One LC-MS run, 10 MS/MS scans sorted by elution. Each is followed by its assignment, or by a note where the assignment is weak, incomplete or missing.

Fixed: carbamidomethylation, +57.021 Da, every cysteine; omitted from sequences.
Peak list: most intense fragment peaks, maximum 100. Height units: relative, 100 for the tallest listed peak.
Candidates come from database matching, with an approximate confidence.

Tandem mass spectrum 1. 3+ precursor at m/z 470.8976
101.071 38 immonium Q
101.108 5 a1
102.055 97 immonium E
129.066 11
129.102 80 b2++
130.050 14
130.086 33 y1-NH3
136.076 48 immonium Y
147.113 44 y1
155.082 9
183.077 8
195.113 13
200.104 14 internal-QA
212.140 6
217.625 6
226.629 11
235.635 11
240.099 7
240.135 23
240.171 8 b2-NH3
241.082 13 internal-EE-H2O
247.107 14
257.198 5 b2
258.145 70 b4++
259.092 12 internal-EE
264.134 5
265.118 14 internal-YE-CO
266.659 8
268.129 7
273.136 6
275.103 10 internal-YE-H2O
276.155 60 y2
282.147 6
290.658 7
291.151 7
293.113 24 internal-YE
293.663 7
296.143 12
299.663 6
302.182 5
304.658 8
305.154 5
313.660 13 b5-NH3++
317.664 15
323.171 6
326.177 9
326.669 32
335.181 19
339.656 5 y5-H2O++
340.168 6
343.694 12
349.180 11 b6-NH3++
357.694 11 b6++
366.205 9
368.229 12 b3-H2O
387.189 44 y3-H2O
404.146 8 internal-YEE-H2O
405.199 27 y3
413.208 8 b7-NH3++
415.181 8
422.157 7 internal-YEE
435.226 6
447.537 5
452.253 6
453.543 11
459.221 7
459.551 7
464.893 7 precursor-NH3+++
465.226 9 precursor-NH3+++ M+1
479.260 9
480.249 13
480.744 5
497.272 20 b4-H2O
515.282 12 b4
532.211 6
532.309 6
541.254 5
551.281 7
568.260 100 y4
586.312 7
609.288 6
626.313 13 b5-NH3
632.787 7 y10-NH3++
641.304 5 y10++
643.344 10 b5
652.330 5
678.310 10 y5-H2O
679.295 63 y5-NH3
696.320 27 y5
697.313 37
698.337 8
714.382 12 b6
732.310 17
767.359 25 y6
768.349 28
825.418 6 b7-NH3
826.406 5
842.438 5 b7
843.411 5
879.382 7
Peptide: KKEEQAQYEEK selected as M+1
Confidence in the match: 85%
Next best: none
Modified residues: none | Monoisotopic mass: 1408.6834 Da | Order not fixed by the main ion series: none

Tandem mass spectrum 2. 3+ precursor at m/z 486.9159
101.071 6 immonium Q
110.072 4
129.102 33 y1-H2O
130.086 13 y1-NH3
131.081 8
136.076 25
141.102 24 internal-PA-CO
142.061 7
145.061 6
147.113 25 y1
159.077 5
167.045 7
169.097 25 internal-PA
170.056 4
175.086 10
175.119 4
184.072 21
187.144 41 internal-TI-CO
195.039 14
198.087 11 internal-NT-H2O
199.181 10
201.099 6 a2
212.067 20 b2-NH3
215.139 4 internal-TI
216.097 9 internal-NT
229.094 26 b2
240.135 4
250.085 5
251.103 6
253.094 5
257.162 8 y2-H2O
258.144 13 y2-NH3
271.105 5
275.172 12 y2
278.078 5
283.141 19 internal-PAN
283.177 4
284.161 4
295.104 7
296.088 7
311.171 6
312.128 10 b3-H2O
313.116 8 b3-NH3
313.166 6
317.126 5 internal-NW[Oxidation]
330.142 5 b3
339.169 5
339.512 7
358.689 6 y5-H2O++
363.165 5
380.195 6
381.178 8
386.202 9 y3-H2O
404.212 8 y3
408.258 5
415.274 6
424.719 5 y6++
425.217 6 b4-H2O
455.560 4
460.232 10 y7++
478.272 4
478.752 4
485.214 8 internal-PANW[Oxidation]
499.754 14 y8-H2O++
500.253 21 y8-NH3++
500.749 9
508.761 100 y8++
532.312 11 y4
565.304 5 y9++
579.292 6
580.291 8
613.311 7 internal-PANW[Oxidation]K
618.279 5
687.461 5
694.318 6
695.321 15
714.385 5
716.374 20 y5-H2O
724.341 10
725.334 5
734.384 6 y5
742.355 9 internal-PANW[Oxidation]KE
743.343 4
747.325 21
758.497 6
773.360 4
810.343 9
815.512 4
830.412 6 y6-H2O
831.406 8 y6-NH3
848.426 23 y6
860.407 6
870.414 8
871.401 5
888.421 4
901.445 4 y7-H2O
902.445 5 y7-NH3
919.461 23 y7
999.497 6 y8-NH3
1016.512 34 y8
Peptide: NNTIPANW[Oxidation]KEQK
Confidence in the match: 90%
Next best: none
Modified residues: oxidation on W8 | Monoisotopic mass: 1457.7263 Da | Order not fixed by the main ion series: none

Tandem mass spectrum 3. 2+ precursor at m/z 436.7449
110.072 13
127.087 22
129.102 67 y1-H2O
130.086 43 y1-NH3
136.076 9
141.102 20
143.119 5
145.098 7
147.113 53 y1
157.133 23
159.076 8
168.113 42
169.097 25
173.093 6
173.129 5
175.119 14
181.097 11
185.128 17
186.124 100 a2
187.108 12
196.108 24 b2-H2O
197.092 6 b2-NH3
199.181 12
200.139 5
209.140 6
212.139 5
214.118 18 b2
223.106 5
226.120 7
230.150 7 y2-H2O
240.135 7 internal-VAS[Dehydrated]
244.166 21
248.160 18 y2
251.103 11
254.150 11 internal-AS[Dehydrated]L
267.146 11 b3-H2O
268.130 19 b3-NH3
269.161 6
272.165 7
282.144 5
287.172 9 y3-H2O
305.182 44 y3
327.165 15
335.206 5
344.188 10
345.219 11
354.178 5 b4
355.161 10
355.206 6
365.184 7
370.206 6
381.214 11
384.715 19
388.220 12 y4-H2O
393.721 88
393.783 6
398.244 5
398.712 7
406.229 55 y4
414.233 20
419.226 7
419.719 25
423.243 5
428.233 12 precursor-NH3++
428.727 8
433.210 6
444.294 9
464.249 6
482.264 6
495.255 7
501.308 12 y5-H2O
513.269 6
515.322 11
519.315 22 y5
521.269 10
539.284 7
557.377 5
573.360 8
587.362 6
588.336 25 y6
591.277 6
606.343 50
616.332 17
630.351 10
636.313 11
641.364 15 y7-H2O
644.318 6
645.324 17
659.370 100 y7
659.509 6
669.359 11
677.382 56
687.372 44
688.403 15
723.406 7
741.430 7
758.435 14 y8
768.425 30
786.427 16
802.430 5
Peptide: NVAS[Dehydrated]LTGTK
Confidence in the match: 70%
Next best: NVASLT[Dehydrated]GTK, 10%
Positional isomers that this scan does not fully resolve.

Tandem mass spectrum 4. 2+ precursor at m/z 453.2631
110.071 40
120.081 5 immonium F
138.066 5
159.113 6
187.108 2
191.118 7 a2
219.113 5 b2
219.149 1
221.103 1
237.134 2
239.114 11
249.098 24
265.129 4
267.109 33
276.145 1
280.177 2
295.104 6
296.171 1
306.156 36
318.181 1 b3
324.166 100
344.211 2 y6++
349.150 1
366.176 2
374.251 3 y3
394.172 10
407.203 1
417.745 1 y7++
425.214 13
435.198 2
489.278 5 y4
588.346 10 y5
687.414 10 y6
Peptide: AFVVDKAR
Confidence in the match: 90%
Next best: none
Modified residues: none | Monoisotopic mass: 904.5131 Da | Termini: one end was not made by the enzyme | Order not fixed by the main ion series: K6-R8

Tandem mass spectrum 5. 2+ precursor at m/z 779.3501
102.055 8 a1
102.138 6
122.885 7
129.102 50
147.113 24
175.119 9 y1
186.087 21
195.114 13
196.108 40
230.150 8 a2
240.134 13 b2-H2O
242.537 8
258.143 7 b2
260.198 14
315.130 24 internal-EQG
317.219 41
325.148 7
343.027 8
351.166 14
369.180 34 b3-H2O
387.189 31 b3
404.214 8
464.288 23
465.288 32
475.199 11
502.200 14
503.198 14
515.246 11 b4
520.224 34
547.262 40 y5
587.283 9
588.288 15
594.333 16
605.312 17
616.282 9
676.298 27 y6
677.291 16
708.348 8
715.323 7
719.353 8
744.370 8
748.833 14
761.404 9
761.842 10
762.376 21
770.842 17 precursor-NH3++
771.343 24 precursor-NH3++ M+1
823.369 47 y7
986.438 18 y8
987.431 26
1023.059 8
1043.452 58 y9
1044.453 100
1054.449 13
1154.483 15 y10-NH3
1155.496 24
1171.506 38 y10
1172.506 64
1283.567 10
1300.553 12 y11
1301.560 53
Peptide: [Formyl]-TKEQGYFEGNNSR
Confidence in the match: 65%
Next best: TK[Formyl]EQGYFEGNNSR, 20%
Positional isomers that this scan does not fully resolve.

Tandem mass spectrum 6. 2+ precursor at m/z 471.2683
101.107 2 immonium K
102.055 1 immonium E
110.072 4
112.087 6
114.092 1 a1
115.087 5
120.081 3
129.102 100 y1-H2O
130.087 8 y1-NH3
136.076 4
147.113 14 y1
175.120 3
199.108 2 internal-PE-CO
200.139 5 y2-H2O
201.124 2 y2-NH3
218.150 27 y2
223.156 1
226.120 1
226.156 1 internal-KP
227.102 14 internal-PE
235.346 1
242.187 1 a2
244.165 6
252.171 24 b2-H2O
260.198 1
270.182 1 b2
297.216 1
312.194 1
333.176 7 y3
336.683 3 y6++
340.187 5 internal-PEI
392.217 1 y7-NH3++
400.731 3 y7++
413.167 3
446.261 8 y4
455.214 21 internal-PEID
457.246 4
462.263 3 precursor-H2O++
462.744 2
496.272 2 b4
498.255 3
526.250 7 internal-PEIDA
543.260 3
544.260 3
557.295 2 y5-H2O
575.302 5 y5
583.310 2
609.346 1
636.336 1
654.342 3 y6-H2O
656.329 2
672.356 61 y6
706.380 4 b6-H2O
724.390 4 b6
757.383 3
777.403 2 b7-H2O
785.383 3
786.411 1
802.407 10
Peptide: [Formyl]-IKPEIDAK
Confidence in the match: 90%
Next best: none
Modified residues: formylation on the N-terminus | Monoisotopic mass: 940.5229 Da | Order not fixed by the main ion series: none

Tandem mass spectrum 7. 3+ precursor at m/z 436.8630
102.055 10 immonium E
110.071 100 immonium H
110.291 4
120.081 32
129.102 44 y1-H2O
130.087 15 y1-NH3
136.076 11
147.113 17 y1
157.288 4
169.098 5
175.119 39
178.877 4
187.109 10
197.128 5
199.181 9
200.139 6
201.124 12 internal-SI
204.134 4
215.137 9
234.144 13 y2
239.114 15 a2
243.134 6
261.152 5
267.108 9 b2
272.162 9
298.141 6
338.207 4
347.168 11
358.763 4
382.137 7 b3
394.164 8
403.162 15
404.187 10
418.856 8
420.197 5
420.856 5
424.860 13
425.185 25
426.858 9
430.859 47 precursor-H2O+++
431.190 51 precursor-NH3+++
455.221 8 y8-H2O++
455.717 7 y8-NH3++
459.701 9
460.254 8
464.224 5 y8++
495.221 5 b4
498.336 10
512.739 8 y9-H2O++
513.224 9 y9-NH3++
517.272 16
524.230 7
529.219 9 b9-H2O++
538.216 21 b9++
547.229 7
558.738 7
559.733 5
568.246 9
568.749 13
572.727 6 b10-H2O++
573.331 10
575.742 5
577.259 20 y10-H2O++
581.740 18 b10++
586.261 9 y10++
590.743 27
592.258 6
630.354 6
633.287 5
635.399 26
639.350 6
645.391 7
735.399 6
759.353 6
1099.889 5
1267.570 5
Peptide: HEDLVNSIESK with a calcium ion in place of two protons (+37.947 Da) (unlocalised)
Confidence in the match: 90%
Next best: none

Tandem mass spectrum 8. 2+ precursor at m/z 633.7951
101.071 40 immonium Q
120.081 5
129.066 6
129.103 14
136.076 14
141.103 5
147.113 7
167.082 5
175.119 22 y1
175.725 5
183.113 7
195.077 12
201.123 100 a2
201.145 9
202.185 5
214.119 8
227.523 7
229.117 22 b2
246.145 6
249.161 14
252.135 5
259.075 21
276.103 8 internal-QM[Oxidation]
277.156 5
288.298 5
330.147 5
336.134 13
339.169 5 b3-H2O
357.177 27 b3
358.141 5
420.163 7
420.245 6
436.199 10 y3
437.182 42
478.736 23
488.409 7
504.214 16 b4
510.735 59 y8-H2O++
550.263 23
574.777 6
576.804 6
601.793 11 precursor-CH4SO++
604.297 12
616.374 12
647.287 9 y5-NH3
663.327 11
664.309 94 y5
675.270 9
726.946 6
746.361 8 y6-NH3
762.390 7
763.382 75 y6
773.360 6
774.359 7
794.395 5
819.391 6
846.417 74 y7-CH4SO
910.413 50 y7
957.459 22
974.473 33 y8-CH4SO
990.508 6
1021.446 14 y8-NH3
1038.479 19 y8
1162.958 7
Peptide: DLQM[Oxidation]VN[Deamidated]ITCR
Confidence in the match: 80%
Next best: none

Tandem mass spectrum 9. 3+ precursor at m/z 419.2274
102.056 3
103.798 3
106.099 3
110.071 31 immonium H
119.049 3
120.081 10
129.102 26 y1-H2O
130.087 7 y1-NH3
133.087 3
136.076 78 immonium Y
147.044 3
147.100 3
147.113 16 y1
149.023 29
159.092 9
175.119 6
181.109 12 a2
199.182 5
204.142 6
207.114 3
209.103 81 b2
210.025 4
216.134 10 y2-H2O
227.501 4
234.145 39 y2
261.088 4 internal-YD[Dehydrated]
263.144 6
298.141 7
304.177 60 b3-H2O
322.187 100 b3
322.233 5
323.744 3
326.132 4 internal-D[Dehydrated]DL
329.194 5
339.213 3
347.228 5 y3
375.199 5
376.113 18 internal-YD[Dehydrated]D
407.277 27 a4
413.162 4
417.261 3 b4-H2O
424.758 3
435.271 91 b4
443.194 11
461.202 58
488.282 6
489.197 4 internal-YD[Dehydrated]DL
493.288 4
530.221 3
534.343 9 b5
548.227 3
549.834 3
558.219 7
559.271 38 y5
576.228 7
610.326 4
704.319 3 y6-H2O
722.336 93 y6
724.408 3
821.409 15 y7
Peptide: HALIVYD[Dehydrated]DLSK
Confidence in the match: 45%
Next best: HALIVYDD[Dehydrated]LSK, 45%
Positional isomers that this scan does not fully resolve.

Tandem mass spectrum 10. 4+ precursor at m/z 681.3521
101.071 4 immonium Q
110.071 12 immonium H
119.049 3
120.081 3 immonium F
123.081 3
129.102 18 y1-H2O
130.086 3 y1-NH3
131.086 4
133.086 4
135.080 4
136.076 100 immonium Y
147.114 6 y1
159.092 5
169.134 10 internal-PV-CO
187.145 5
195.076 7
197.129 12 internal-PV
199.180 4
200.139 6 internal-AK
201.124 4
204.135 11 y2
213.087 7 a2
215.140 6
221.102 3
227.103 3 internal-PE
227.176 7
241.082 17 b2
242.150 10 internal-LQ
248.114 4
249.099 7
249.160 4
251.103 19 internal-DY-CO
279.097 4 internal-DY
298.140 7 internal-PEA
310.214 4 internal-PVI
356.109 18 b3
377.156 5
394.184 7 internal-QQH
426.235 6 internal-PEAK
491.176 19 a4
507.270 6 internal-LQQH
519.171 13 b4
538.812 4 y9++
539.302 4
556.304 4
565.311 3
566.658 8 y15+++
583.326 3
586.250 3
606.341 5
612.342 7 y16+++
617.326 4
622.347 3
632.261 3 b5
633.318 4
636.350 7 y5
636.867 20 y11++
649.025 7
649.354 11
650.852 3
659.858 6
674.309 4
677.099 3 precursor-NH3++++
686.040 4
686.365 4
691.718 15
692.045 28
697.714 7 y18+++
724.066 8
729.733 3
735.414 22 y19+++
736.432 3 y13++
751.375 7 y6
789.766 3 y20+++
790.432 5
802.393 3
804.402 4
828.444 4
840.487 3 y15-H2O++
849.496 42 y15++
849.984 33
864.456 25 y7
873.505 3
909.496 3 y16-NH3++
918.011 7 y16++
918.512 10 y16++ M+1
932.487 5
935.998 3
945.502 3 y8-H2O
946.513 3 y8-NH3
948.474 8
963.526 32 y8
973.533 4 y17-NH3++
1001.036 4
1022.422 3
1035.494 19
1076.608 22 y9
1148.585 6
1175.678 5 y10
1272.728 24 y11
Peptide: [Glu->pyro-Glu]-EEDYLQQHPEAKPVIVIDRFEGK
Confidence in the match: 70%
Next best: none

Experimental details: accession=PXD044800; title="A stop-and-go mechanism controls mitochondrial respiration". Material from Saccharomyces cerevisiae was analysed. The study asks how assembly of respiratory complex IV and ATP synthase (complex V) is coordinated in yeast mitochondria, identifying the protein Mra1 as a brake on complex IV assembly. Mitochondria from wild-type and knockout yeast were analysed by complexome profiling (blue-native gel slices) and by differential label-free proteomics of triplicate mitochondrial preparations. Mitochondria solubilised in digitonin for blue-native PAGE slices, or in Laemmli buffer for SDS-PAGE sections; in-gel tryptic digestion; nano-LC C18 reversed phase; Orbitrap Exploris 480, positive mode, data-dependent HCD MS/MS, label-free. Sample conditions: material: mitochondria. Protease: trypsin. Recorded on Orbitrap Exploris 480.